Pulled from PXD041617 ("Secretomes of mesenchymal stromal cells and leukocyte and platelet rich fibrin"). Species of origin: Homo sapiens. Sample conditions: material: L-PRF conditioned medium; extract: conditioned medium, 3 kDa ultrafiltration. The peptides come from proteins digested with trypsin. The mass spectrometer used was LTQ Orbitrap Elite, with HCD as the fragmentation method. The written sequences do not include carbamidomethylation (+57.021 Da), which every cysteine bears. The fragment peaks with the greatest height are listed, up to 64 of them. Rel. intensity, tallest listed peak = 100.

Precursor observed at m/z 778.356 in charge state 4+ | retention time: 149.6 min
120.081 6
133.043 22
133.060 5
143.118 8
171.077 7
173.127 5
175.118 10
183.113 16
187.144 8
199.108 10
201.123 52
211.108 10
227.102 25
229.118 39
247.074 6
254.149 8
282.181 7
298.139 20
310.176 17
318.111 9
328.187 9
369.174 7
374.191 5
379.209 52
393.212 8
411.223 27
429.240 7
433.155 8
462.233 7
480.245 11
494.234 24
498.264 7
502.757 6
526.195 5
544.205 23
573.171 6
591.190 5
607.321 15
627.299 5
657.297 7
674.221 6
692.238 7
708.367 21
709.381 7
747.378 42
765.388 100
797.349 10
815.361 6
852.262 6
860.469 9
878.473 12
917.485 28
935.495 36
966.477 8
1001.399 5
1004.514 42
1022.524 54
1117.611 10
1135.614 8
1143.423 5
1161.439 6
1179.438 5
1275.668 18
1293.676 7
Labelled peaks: nothing assigned
Candidate sequences: no reliable match
Neutral mass: 3109.395 Da